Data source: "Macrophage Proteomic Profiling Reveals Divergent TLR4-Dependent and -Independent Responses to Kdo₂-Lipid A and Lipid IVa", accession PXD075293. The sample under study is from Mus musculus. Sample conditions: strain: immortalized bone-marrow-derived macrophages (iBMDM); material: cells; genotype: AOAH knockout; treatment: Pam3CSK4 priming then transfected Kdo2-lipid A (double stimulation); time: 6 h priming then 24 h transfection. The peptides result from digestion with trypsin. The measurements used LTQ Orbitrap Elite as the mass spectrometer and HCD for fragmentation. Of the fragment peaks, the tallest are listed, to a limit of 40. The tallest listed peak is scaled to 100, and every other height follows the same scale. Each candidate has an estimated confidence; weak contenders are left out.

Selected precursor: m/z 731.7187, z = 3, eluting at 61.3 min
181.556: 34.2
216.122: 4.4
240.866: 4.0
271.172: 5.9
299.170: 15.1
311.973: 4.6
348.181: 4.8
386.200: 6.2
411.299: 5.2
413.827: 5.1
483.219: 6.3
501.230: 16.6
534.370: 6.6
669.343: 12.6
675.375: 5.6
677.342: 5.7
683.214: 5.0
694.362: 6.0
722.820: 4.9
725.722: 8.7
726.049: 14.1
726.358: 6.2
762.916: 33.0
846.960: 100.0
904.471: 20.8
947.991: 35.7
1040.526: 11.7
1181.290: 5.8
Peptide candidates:
#1 LGQSDPAPLQHQVDIYQKR, highly likely
Mods: none
Elemental formula: C96H153N29O30
Monoisotopic mass: 2192.1338 Da
Intensity explained: 71%
Backbone bonds with an ion: 5 of 18
Neutral mass: 2192.134 Da
Ions assigned:
m/z 271.172: a3+
m/z 299.170: b3+
m/z 386.200: b4+
m/z 483.219: b5-H2O+
m/z 501.230: b5+
m/z 677.342: b13-H2O++
m/z 725.722: prec-H2O+++
m/z 726.049: prec-NH3+++
m/z 762.916: y12++
m/z 846.960: y14++
m/z 904.471: y15++
m/z 947.991: y16++
m/z 1040.526: y18++